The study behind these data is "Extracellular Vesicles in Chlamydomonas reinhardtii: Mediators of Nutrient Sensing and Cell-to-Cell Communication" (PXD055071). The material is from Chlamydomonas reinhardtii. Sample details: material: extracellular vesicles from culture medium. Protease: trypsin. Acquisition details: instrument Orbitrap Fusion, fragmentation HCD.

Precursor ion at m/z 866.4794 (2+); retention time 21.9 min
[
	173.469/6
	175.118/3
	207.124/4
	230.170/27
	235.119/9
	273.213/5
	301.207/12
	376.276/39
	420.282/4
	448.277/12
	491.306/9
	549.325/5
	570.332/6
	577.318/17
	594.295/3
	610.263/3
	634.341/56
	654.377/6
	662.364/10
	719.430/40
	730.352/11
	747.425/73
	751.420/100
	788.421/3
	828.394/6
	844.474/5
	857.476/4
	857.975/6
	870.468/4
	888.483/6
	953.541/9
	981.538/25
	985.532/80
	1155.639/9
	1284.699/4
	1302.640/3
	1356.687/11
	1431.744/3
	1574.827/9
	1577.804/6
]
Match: (+229.16)-AFEGIPHPYDK(+229.16)
Probability correct: 99%
Calculated mass: 1730.9398 Da
Precursor mass error: +2.6 ppm
Matched intensity: 90%
Source protein: 60S ribosomal protein L13a (CHLRE_12g532550v5, A0A2K3D4X3)
Residues: 90-100
Neutral mass: 1730.944 Da
Annotation:
ion	m/z
y1	376.276
y2	491.306
y3	654.377
y4	751.420
y5	888.483
y6	985.532
y8	1155.639
y9	1284.699
y10	1431.744
b1	301.207
b2	448.277
b3	577.318
b4	634.341
b5	747.425
b6	844.474
b7	981.538
b10	1356.687
y5-H2O	870.468
a1	273.213
a2	420.282
a3	549.325
a5	719.430
a7	953.541
precursor-H2O++	857.476
precursor-NH3++	857.975
internal-PH-CO	207.124
internal-PH	235.119
internal-PHPYD	610.263
intact tag	230.170